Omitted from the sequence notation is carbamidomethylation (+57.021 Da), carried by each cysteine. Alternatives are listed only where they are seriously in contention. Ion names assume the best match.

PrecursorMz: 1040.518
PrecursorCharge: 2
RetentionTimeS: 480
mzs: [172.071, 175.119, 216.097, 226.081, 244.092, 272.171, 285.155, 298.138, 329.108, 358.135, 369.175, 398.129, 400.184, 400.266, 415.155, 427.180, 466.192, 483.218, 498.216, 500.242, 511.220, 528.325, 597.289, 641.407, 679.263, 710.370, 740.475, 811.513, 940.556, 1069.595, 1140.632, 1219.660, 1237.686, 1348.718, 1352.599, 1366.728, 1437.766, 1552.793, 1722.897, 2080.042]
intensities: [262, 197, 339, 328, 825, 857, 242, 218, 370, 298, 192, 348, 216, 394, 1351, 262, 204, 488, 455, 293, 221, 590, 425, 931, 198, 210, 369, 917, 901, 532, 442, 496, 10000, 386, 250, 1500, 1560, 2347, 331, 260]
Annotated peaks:
- y11, 1237.69
- y14, 1552.79
- y13, 1437.77
- y12, 1366.73
- b4, 415.16
- y5, 641.41
- y7, 811.51
- y8, 940.56
- y2, 272.17
- b2, 244.09
- y4, 528.33
- y9, 1069.60
- int(PAEEA), 498.22
- y10, 1140.63
- int(PAEEAV), 597.29
- y3, 400.27
- y12-H2O, 1348.72
- y6, 740.48
- b4-NH3, 398.13
- a2, 216.10
- y16, 1722.90
- b2-H2O, 226.08
- b3, 358.14
- int(NG), 172.07
- int(EPAE), 427.18
- int(NGI), 285.16
- int(AEP), 298.14
- int(NGID), 400.18
- y1, 175.12
- int(AEPA), 369.18
Match: NENGIDAEPAEEAVIQKPR - 0.99
Mods: none | Chemical formula: C87H142N26O33 | Calculated monoisotopic mass: 2079.0233 Da | Intensity explained: 90% | Cleavages seen: 17 of 18 | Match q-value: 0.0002 | Measured neutral mass: 2079.021 Da | Order taken from the database: N1-E2

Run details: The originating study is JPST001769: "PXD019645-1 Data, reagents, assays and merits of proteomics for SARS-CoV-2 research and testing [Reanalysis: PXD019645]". The sample was digested using trypsin. Source instrument: Orbitrap Fusion Lumos.